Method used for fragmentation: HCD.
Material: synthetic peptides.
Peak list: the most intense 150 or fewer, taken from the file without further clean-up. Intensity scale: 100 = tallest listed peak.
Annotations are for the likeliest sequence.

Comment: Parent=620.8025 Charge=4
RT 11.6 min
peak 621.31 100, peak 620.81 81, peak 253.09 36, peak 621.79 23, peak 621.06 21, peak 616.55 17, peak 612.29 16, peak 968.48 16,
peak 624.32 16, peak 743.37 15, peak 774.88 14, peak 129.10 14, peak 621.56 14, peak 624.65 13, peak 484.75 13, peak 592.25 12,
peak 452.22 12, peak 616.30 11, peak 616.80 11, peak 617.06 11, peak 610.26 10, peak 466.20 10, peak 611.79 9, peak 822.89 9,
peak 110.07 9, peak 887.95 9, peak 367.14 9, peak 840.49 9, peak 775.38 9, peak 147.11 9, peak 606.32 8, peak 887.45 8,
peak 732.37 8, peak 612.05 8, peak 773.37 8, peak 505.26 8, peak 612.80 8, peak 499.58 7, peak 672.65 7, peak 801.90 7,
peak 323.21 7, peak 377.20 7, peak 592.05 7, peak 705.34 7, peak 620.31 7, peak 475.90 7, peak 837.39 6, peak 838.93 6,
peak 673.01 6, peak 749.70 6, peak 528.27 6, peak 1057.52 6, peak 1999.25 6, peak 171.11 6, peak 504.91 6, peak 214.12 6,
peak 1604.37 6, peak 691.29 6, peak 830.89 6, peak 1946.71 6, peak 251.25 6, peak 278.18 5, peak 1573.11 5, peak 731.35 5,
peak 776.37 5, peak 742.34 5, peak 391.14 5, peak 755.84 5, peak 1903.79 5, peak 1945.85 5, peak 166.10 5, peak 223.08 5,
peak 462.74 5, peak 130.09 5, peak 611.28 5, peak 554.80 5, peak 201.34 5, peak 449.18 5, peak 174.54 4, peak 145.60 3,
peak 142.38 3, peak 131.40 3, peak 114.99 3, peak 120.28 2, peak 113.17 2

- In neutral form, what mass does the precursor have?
  That works out to 2479.181 Da: (m/z − 1.00728) × 4.

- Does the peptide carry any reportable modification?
  Negative.

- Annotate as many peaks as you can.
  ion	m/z
H immonium	110.07
y1-18	129.10
y1-17	130.09
y1	147.11
internal NV	214.12
b2	253.09
internal PPK	323.21
b3	367.14
y3	377.20
b4-17	449.18
b13^3+	452.22
b4	466.20
b14^3+	475.90
y8^2+	484.75
b15^3+	504.91
y4	505.26
y22^4+	592.05
b6-18	592.25
y5	606.32
b6	610.26
parent-18^4+	616.30
parent-17^4+	616.55
parent-17^4+ 13C	616.80
parent-17^4+ 13C2	617.06
parent^4+	620.81
parent^4+ 13C	621.06
y17^3+	624.32
y17^3+ 13C	624.65
y13^2+	731.35
y6	743.37
y14^2+	774.88
y14^2+ 13C	775.38
y15^2+	838.93
y16^2+	887.45
y16^2+ 13C	887.95
y8	968.48
y20^2+	1057.52

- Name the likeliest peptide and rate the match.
  DHNVGSPPKSPTHASPQHTQTEK [0.99]